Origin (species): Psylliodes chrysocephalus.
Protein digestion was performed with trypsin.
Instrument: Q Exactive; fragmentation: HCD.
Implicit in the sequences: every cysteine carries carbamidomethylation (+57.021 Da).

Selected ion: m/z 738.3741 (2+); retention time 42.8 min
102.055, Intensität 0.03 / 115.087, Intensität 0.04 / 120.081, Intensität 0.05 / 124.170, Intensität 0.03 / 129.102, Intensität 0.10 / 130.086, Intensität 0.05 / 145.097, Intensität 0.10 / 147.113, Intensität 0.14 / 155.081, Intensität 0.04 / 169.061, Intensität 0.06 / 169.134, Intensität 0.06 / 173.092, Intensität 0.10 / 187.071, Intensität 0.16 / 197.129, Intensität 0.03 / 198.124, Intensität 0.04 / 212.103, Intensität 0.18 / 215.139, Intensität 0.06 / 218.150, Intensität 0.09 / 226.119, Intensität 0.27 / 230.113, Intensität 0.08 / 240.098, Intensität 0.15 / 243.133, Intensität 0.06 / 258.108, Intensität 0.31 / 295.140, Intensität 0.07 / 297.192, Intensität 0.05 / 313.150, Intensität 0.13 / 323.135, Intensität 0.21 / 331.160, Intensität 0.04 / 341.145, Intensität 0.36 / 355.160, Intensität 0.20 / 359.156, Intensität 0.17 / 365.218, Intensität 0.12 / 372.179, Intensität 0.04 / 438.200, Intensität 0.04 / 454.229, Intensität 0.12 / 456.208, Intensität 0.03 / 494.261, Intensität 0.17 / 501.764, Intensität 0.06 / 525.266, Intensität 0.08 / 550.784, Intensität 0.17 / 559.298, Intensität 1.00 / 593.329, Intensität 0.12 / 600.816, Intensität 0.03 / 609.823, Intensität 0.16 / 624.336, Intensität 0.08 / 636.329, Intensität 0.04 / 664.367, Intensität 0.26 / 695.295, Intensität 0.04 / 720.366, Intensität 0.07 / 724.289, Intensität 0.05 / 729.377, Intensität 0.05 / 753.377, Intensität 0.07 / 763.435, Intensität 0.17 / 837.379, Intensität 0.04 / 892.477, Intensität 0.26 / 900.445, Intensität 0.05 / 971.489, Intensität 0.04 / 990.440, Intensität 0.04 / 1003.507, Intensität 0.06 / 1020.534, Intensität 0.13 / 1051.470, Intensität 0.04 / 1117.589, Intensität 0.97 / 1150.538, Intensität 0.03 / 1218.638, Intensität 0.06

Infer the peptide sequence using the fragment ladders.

Precursor: m/z 738.3741; charge: 2+; neutral mass: 1474.734 Da.

For the y series, read from the C-terminus and start from water plus a proton (19.018):
y1 147.113: +128.095 = K
y2 218.150: +71.037 = A
y3 365.218: +147.068 = F
y4 494.261: +129.043 = E
y5 593.329: +99.068 = V
y6 664.367: +71.038 = A
y7 763.435: +99.068 = V
y8 892.477: +129.042 = E
y9 1020.534: +128.057 = Q
y10 1117.589: +97.055 = P
y11 1218.638: +101.049 = T
The last y ion falls 257.10 short of MH+, which corresponds to possibly A + W, or C(+57.02) + P, or E + Q (order not shown)

b-ion ladder, read starting at the N-terminus, from a single proton (1.007):
b(n) 187.071: +186.064 = possibly W, or A + D, or E + G (order not shown)
b(n) 258.108: +71.037 = A
b(n) 359.156: +101.048 = T
b(n) 456.208: +97.052 = P

So far the sequence reads [186.064 Da]ATPQEVAVEFAK, with masses in place of the unread parts.

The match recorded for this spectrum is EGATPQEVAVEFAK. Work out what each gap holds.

186.064 = EG (calculated 186.064)
Peptide mass: 1474.730 Da (calculated).

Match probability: 99%
Fragment annotation:
559.298: y10 2+
1117.589: y10
341.145: b4-H2O
258.108: b3
226.119: PQ internal
664.367: y6
892.477: y8
355.160: PQE internal
763.435: y7
359.156: b4
550.784: y10-NH3 2+
494.261: y4
609.823: y11 2+
187.071: b2
240.098: b3-H2O
147.113: y1
1020.534: y9
365.218: y3
454.229: PQEV internal
593.329: y5
145.097: AT-CO internal
173.092: AT internal
129.102: y1-H2O
218.150: y2
525.266: PQEVA internal
230.113: a3
624.336: PQEVAV internal
501.764: y9-H2O 2+
169.061: b2-H2O
1003.507: y9-NH3
1218.638: y11
120.081: imm F
130.086: y1-NH3
331.160: a4
198.124: PQ-CO internal
155.081: AT-H2O internal
695.295: b7-H2O
636.329: y12-H2O 2+
438.200: b5-H2O
456.208: b5
600.816: y11-H2O 2+
102.055: a1